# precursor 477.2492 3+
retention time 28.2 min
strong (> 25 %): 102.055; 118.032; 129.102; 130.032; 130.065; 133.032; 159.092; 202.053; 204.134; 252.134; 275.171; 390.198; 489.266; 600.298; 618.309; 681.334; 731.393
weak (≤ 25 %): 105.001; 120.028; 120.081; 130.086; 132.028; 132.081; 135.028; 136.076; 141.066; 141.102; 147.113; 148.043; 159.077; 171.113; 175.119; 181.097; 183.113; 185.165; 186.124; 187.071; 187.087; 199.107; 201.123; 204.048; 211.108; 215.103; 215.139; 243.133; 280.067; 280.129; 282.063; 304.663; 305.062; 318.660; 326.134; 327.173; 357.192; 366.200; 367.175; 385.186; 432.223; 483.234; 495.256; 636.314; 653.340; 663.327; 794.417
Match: (+57.02)-EKPTWLEVDAGK (65%) or E(+57.02)KPTWLEVDAGK (15%) or EK(+57.02)PTWLEVDAGK (10%)
Positional isomers that this scan does not fully resolve.
Annotated peaks (first sequence):
  147.113 y1 +K
  204.134 y2 +G
  275.171 y3 +A
  390.198 y4 +D
  489.266 y5 +V
  618.309 y6 +E
  731.393 y7 +L
  366.200 y7++
  187.071 b1 +(+57.02)-E
  129.102 y1-H2O
  130.086 y1-NH3
  186.124 y2-H2O
  187.087 y4-NH3++
  600.298 y6-H2O
  357.192 y7-H2O++
  495.256 b4-H2O
  681.334 b5-H2O
  794.417 b6-H2O
  159.077 a1
  171.113 internal PT-CO
  181.097 internal PT-H2O
  199.107 internal PT
  215.103 internal VD
  215.139 internal LE-CO
  243.133 internal LE
  367.175 internal PTW-H2O
  385.186 internal PTW
  102.055 immonium E
  159.092 immonium W

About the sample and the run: The sample: method: data-dependent acquisition. The peptides result from digestion with trypsin. The fragments were produced by HCD.